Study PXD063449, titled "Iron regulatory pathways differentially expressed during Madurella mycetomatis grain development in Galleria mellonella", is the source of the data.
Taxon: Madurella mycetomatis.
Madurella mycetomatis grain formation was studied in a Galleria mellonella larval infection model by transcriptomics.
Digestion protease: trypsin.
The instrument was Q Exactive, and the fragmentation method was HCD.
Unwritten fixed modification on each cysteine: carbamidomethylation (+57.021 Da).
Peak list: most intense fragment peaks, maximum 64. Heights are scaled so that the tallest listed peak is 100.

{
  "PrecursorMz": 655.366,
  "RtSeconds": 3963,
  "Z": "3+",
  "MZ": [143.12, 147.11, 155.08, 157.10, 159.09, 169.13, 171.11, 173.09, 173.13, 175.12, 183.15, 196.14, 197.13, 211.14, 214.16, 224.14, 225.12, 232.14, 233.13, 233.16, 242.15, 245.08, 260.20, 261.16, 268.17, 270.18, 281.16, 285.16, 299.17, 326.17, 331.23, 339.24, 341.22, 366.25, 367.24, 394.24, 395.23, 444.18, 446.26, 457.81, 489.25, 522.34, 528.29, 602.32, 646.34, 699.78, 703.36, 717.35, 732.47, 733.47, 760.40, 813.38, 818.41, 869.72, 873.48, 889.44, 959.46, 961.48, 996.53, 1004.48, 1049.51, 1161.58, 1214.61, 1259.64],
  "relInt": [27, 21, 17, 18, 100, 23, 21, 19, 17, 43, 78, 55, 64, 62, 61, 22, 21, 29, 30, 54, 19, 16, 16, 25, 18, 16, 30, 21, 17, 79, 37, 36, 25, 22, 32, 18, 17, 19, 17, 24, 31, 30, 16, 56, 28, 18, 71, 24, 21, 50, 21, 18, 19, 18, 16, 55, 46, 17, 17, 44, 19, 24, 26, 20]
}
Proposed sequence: QIGIKPLPLDWGAEDALK (confident, 99%)
Modifications: none
Calculated mass: 1963.0779 Da
Bond coverage: 11 of 17
Source protein: Uracil-regulated protein 1 (MMYC01_200708, A0A175WE00)
Location: 105-122
Taxon: Madurella mycetomatis
Measured neutral mass: 1963.076 Da
Order taken from the database: Q1-I2, I4-L7, P8-L9, A13-E14
Fragment annotation:
y1 147.11
Imm-W 159.09
a2 214.16
b2-H2O 224.14
b2-NH3 225.12
b2 242.15
y2 260.20
b3-H2O 281.16
b3 299.17
internal-PLD 326.17
y3 331.23
internal-IKP 339.24
b7-NH3 2+ 367.24
b4-H2O 394.24
b4-NH3 395.23
y4 446.26
b5-H2O 522.34
y6 646.34
y7 703.36
b7-H2O 732.47
b7-NH3 733.47
y8 889.44
y9 1004.48
y11 1214.61